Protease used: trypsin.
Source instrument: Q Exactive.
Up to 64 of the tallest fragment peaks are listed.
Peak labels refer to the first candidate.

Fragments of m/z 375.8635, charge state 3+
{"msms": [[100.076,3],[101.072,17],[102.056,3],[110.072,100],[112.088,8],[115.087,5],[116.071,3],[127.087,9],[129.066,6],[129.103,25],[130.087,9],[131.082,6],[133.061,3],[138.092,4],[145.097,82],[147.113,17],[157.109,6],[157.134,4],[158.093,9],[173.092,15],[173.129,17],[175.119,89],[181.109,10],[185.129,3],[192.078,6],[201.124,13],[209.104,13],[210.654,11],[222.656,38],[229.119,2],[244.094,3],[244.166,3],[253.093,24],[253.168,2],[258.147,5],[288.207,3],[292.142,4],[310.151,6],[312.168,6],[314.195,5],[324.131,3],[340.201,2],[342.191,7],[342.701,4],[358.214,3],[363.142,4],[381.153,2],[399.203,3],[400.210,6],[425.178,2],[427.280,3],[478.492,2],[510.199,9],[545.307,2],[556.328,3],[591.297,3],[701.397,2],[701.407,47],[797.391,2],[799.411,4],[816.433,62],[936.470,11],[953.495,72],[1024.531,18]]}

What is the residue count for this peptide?
Residue count: 9.

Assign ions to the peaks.
175.119 y1 +R | 222.656 y3(2+) +LR | 701.407 y5 +QE | 816.433 y6 +D | 953.495 y7 +H | 1024.531 y8 +A | 173.092 b2 +TA | 310.151 b3 +H | 425.178 b4 +D | 157.109 y1-H2O | 158.093 y1-NH3 | 314.195 y2-NH3 | 427.280 y3-NH3 | 799.411 y6-NH3 | 400.210 y6-NH3(2+) | 936.470 y7-NH3 | 292.142 b3-H2O | 145.097 a2 | 181.109 internal AH-CO | 209.104 internal AH | 244.094 internal DQ | 253.093 internal HD | 324.131 internal AHD | 381.153 internal HDQ | 510.199 internal HDQE | 101.072 immonium Q | 102.056 immonium E | 110.072 immonium H | 112.088 immonium R-NH3

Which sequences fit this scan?
TAHDQELRR
Match probability: 0.99